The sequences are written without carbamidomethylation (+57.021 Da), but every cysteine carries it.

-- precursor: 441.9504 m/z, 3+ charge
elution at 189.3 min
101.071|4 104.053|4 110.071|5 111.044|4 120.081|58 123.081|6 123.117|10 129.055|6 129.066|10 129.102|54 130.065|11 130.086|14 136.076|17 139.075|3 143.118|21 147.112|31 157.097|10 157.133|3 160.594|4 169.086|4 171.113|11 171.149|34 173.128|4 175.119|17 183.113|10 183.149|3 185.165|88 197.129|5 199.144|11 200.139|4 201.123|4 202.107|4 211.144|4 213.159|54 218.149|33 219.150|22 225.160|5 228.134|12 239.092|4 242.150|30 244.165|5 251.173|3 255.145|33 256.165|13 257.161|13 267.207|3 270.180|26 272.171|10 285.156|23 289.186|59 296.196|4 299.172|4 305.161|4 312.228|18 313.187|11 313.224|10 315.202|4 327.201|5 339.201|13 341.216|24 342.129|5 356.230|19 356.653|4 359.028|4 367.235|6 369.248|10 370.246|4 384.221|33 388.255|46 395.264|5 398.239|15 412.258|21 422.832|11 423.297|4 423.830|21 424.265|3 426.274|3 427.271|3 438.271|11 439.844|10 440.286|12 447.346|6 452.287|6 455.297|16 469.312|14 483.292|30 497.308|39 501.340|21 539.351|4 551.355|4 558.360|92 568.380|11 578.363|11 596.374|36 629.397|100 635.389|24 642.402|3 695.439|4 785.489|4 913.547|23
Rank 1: VIVVGAGVAGLVAAK
Est. probability: 0.99
Elemental formula: C61H110N16O16 | Precursor mass error: +0.6 ppm | Explained intensity: 60% | Bond coverage: 12 of 14 | Protein: L-amino-acid oxidase (IL4I1, Q96RQ9) | Position in protein: 62-76 | Organism: Homo sapiens | Stretches of unproven order: V1-I2, G5-A6
Matched peaks:
m/z 101.071: int(GA-CO)
m/z 129.066: int(GA)
m/z 129.102: y1-H2O
m/z 130.086: y1-NH3
m/z 143.118: int(VA-CO)
m/z 147.112: y1
m/z 157.097: int(VG)
m/z 171.113: int(VA)
m/z 171.149: int(VV-CO)
m/z 185.165: a2
m/z 199.144: int(VV)
m/z 200.139: y2-H2O
m/z 201.123: y2-NH3
m/z 213.159: b2
m/z 218.149: y2
m/z 228.134: int(VGA)
m/z 242.150: int(AGL)
m/z 251.173: y5^2+
m/z 256.165: int(VVG)
m/z 270.180: int(GLV)
m/z 285.156: int(VGAG)
m/z 289.186: y3
m/z 299.172: int(AGVA)
m/z 312.228: b3
m/z 315.202: y7^2+
m/z 327.201: int(VVGA)
m/z 341.216: int(VAGL)
m/z 369.248: int(IVVG)
m/z 370.246: y4-H2O
m/z 388.255: y4
m/z 501.340: y5
m/z 539.351: b6
m/z 558.360: y6
m/z 568.380: a7
m/z 578.363: b7-H2O
m/z 596.374: b7
m/z 629.397: y7
m/z 695.439: b8
m/z 785.489: y9
m/z 913.547: y11

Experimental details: Origin (species): Homo sapiens. Experimental condition: material: ejaculated spermatozoa. The proteins had been digested by trypsin. The spectra were recorded with HCD fragmentation.